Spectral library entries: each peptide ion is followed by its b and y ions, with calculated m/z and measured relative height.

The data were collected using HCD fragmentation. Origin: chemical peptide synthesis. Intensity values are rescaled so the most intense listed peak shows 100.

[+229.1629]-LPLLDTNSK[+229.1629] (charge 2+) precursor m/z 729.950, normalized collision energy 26
- 343.254;99 <b1>
- 376.276;3 <y1>
- 440.307;1 <b2>
- 463.308;4 <y2>
- 553.391;5 <b3>
- 558.827;28 <y8++>
- 577.351;4 <y3>
- 666.475;9 <b4>
- 678.398;30 <y4>
- 781.502;23 <b5>
- 793.425;11 <y5>
- 882.550;2 <b6>
- 906.509;8 <y6>
- 996.593;2 <b7>
- 1019.593;2 <y7>
- 1083.625;2 <b8>
- 1116.646;100 <y8>

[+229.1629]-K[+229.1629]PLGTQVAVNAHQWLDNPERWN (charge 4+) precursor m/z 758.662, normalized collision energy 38
- 133.061;1 <y1>
- 294.218;16 <b1++>
- 319.140;2 <y2>
- 342.744;1 <b2++>
- 399.286;7 <b3++>
- 427.797;4 <b4++>
- 475.241;8 <y3>
- 478.321;15 <b5++>
- 542.350;68 <b6++>
- 559.007;13 <b12+++>
- 587.428;20 <b1>
- 591.884;67 <b7++>
- 601.693;35 <b13+++>
- 604.284;2 <y4>
- 627.403;100 <b8++>
- 663.719;4 <b14+++>
- 676.937;68 <b9++>
- 701.337;20 <y5>
- 733.958;63 <b10++>
- 739.756;5 <b16+++>
- 747.847;2 <y11++>
- 769.477;52 <b11++>
- 777.771;3 <b17+++>
- 797.565;2 <b3>
- 815.379;36 <y6>
- 838.006;4 <b12++>
- 854.586;2 <b4>
- 902.036;1 <b13++>
- 930.406;15 <y7>
- 955.634;3 <b5>
- 1043.490;16 <y8>
- 1083.693;2 <b6>
- 1182.761;2 <b7>
- 1229.570;19 <y9>
- 1253.798;3 <b8>
- 1352.867;2 <b9>
- 1357.628;6 <y10>
- 1537.947;1 <b11>

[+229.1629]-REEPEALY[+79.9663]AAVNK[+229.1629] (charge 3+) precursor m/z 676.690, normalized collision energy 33
- 258.161;2 <b2++>
- 295.197;2 <y3++>
- 322.682;25 <b3++>
- 330.716;1 <y4++>
- 371.208;3 <b4++>
- 376.276;23 <y1>
- 386.271;3 <b1>
- 435.730;37 <b5++>
- 471.248;54 <b6++>
- 490.319;84 <y2>
- 515.314;4 <b2>
- 527.790;62 <b7++>
- 544.291;3 <y7++>
- 589.387;58 <y3>
- 644.357;54 <b3>
- 649.305;100 <b8++>
- 660.424;46 <y4>
- 684.824;80 <b9++>
- 692.857;11 <y10++>
- 720.342;84 <b10++>
- 731.461;39 <y5>
- 769.876;22 <b11++>
- 826.898;8 <b12++>
- 870.452;6 <b5>
- 941.489;9 <b6>
- 974.491;19 <y6>
- 1054.573;5 <b7>
- 1087.575;10 <y7>
- 1158.612;7 <y8>
- 1297.603;2 <b8>
- 1368.640;2 <b9>
- 1384.708;3 <y10>
- 1439.677;3 <b10>

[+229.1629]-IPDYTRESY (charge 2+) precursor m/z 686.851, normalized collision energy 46
- 182.081;29 <y1>
- 343.254;100 <b1>
- 398.156;2 <y3>
- 440.307;3 <b2>
- 488.277;1 <b6++>
- 554.257;10 <y4>
- 555.334;78 <b3>
- 655.305;39 <y5>
- 718.397;10 <b4>
- 818.368;31 <y6>
- 933.395;5 <y7>
- 1030.448;11 <y8>

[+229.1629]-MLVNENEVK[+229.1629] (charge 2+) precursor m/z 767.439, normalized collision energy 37
- 361.211;100 <b1>
- 376.276;64 <y1>
- 474.295;91 <b2>
- 475.344;33 <y2>
- 573.363;48 <b3>
- 604.387;16 <y3>
- 687.406;27 <b4>
- 718.430;24 <y4>
- 816.449;23 <b5>
- 847.472;14 <y5>
- 930.492;16 <b6>
- 961.515;36 <y6>
- 1059.534;32 <b7>
- 1060.584;31 <y7>
- 1158.603;12 <b8>
- 1173.668;17 <y8>

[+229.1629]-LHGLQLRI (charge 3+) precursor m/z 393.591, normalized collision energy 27
- 132.102;2 <y1>
- 240.660;93 <b2++>
- 265.176;4 <y4++>
- 269.171;73 <b3++>
- 288.203;11 <y2>
- 321.719;3 <y5++>
- 325.713;13 <b4++>
- 343.254;43 <b1>
- 350.229;16 <y6++>
- 389.742;18 <b5++>
- 401.287;34 <y3>
- 418.759;8 <y7++>
- 480.313;30 <b2>
- 529.346;100 <y4>
- 537.335;51 <b3>
- 642.430;23 <y5>
- 650.419;12 <b4>
- 699.451;47 <y6>

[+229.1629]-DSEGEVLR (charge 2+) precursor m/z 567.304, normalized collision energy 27
- 175.119;100 <y1>
- 288.203;5 <y2>
- 345.197;40 <b1>
- 387.271;64 <y3>
- 432.229;5 <b2>
- 561.272;34 <b3>
- 573.336;37 <y5>
- 618.293;4 <b4>
- 702.378;2 <y6>
- 747.336;51 <b5>
- 789.410;19 <y7>
- 846.404;35 <b6>
- 959.488;34 <b7>

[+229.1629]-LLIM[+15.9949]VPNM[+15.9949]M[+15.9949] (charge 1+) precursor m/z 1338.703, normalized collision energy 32
- 313.089;4 <y2>
- 343.254;15 <b1>
- 427.132;2 <y3>
- 456.338;34 <b2>
- 524.184;33 <y4>
- 569.422;53 <b3>
- 623.253;4 <y5>
- 716.458;100 <b4>
- 815.526;84 <b5>
- 912.579;1 <b6>
- 1026.622;6 <b7>
- 1173.657;2 <b8>

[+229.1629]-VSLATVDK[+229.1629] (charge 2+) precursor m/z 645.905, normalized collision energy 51
- 329.239;75 <b1>
- 376.276;50 <y1>
- 416.271;100 <b2>
- 491.303;13 <y2>
- 529.355;39 <b3>
- 590.371;6 <y3>
- 600.392;28 <b4>
- 691.419;5 <y4>
- 701.440;7 <b5>
- 762.456;3 <y5>